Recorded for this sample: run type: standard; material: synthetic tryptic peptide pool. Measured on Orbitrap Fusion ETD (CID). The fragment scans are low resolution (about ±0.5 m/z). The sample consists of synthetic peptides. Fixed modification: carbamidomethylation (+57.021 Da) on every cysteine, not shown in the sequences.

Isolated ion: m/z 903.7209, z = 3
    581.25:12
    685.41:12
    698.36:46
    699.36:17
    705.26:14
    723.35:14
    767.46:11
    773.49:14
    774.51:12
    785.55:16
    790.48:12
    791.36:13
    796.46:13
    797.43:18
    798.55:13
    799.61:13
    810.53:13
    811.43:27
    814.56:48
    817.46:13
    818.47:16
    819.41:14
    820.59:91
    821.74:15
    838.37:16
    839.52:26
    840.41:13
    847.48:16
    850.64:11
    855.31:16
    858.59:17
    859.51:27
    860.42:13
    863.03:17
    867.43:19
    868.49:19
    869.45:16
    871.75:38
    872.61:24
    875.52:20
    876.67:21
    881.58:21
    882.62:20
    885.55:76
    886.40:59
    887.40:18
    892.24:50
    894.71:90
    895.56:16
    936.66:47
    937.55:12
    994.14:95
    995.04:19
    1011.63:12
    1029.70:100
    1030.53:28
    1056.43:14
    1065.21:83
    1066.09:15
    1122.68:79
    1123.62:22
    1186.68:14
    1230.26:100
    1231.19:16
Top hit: SYSQDAADACDIDEIEEVPTTSHR
Posterior probability: 0.90
Other possibilities: none close
Molecular formula: C110H169N31O47S
Error: -3.7 ppm
Intensity explained: 44%
Bond coverage: 9 of 23
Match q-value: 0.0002
Precursor neutral mass: 2708.141 Da
Residues the ladder does not order: S1-Y2, A9-E17, P19-R24
Labelled peaks:
- y6, 698.36
- y7, 797.43
- y16 2+, 936.66
- y17 2+, 994.14
- y18 2+, 1029.70
- y19 2+, 1065.21
- y20 2+, 1122.68
- y21 2+, 1186.68
- y22 2+, 1230.26
- b5, 581.25
- b7, 723.35
- b8, 838.37
- b7-H2O, 705.26
- y22 3+ or y14 2+, 820.59
- b16 2+ or b9-NH3, 892.24
- y6 M+1, 699.36